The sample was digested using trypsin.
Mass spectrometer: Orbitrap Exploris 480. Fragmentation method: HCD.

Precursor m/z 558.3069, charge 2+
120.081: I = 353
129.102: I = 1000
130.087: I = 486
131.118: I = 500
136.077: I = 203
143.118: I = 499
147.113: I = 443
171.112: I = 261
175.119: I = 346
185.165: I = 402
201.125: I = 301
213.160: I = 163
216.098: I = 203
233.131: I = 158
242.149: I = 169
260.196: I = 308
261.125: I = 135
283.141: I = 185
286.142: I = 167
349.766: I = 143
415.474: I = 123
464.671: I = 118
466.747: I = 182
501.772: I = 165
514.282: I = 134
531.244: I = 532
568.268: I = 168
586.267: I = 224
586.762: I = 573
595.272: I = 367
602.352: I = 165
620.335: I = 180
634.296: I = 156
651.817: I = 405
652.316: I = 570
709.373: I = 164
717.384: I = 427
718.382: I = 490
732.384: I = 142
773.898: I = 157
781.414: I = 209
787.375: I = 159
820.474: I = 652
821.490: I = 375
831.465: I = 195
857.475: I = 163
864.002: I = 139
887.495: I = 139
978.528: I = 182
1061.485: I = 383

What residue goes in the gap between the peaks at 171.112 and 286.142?
The gap is 115.030, which matches aspartate (D), residue mass 115.027.

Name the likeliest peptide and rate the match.
  AVDIDGERIK (0.99)

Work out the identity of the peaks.
* 129.102 = y1-H2O+
* 143.118 = a2+
* 130.087 = y1-NH3+
* 147.113 = y1+
* 717.384 = y6+
* 260.196 = y2+
* 171.112 = b2+
* 286.142 = b3+
* 602.352 = y5+
* 514.282 = y9-NH3++